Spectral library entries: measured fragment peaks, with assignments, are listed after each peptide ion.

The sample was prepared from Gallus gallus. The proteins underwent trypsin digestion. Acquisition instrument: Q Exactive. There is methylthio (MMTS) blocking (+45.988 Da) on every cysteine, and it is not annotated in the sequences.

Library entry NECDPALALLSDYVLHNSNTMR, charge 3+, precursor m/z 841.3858
102.055 <376> [E immonium]
105.066 <175>
110.072 <190> [H immonium]
120.081 <548>
122.010 <128>
129.094 <298>
136.076 <367> [Y immonium]
147.113 <220>
157.103 <156>
159.089 <140>
169.112 <543>
171.084 <157>
173.115 <125>
175.119 <151> [y1+]
181.058 <141>
185.099 <382>
187.131 <307>
199.077 <327>
201.114 <176>
216.099 <1000> [a2+]
226.094 <356>
244.106 <891>
251.151 <175>
282.178 <240> [int. PAL]
284.153 <246>
313.187 <200>
315.184 <116>
341.183 <124>
353.220 <270> [int. PALA]
365.095 <153> [a3+]
376.092 <114>
393.094 <135> [b3+]
466.305 <157>
608.281 <114> [y5+]
617.262 <240>
676.363 <123>
709.384 <125>
718.832 <220> [y12++]
722.326 <309> [y6+]
737.361 <116>
775.377 <240> [y13++]
796.422 <177>
808.400 <152>
831.910 <287> [y14++]
859.381 <496> [y7+]
867.436 <352> [y15++]
909.503 <323>
923.973 <289> [y16++]
944.507 <143>
959.492 <140> [y17++]
972.466 <487> [y8+]
1008.044 <859>
1023.505 <114>
1024.489 <159>
1068.593 <258>
1071.526 <164> [y9+]
1234.604 <346> [y10+]
1322.708 <145>
1349.612 <145> [y11+]
1431.774 <256>
1436.660 <627> [y12+]
1549.738 <415> [y13+]
1662.792 <182>
1733.842 <191> [y15+]
Est. probability: 0.99